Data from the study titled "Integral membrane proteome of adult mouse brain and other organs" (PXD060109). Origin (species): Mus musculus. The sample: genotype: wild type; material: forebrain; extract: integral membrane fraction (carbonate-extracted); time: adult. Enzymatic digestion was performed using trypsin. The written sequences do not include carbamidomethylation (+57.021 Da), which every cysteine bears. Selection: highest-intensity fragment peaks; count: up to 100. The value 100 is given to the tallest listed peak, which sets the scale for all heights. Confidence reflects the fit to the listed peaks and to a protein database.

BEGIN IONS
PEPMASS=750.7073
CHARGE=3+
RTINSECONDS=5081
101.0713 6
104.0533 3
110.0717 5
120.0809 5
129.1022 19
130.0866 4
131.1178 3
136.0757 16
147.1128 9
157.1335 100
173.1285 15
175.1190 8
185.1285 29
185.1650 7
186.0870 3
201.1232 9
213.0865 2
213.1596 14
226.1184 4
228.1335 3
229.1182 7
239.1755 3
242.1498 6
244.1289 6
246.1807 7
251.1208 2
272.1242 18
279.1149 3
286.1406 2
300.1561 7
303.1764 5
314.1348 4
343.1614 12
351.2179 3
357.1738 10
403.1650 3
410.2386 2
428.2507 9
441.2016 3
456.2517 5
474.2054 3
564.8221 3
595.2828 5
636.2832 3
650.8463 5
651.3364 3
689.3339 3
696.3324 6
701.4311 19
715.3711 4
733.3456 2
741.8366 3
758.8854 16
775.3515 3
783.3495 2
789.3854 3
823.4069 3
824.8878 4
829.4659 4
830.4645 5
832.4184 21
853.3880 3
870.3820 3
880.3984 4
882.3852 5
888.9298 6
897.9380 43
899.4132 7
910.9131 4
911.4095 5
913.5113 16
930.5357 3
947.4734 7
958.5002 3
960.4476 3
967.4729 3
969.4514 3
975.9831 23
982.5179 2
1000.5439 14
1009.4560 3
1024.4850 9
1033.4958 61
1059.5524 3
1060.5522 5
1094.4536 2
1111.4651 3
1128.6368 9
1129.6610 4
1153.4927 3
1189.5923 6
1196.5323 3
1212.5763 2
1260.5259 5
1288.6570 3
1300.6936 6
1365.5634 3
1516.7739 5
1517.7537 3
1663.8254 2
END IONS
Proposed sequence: AIDGVMFSEGDKSPDGRIEVK
Chance of being right: 0.99
Theoretical neutral mass: 2249.0998 Da; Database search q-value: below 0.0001; Taxon: Mus musculus; Stretches of unproven order: A1-I2, G10-D11, P14-D15, G16-E19
Assignments:
104.0533 M immonium
120.0809 F immonium
129.1022 y1-H2O+
130.0866 y1-NH3+
147.1128 y1+
157.1335 a2+
185.1285 b2+
201.1232 internal-ID-CO
213.0865 internal-PD
229.1182 internal-ID
244.1289 internal-DK
246.1807 y2+
251.1208 internal-MF-CO
272.1242 internal-DGV
279.1149 internal-MF
286.1406 internal-IDG
300.1561 b3+
351.2179 y6++
357.1738 b4+
403.1650 internal-DGVM
564.8221 y10++
650.8463 y12++
689.3339 y19+++
701.4311 y6+
715.3711 y13++
758.8854 y14++
775.3515 b15++
823.4069 y15-H2O++
832.4184 y15++
888.9298 y16-H2O++
897.9380 y16++
913.5113 y8+
947.4734 y17++
967.4729 y18-NH3++
975.9831 y18++
1000.5439 y9+
1024.4850 y19-H2O++
1033.4958 y19++
1128.6368 y10+
1300.6936 y12+
1516.7739 y14+
1663.8254 y15+